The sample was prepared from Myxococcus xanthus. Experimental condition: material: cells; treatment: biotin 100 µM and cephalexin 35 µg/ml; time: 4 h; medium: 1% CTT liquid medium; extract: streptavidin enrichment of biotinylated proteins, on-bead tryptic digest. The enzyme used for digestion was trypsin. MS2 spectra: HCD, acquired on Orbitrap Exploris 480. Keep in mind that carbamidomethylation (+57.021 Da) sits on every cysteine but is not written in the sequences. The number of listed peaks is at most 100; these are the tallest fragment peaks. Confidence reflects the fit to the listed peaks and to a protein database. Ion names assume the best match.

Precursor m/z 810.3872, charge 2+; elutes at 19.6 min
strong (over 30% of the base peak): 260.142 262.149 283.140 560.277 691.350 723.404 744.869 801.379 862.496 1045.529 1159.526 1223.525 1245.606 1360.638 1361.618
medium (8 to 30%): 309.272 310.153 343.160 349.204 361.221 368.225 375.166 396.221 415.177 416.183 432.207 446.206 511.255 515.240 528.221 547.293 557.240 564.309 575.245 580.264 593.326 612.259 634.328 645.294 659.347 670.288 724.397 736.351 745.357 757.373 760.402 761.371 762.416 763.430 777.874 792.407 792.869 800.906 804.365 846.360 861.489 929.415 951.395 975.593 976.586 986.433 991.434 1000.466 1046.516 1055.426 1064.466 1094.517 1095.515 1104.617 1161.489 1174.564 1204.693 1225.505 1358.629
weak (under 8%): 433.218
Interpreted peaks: 262.149 [y2 +SR] | 361.221 [y3 +V] | 547.293 [y4 +W] | 634.328 [y5 +S] | 691.350 [y6 +G] | 1045.529 [y7 +K(bio)] | 1174.564 [y8 +E] | 1245.606 [y9 +A] | 1360.638 [y10 +D] | 744.869 [y11++ +K] | 260.142 [b2 +MK] | 375.166 [b3 +D] | 446.206 [b4 +A] | 575.245 [b5 +E] | 929.415 [b6 +K(bio)] | 986.433 [b7 +G] | 1358.629 [b10 +SWV] | 736.351 [y11-NH3++] | 557.240 [b5-H2O] | 801.379 [p-H2O++] | 670.288 [internal DAEK(bio)]
First choice: MKDAEK(bio)GSWVSR
Confidence: 90%
Modified residues: biotinylation on K6; Formula: C69H110N20O21S2; Monoisotopic mass: 1618.7596 Da; Precursor neutral mass: 1618.760 Da; Order not shown by the fragments: S11-R12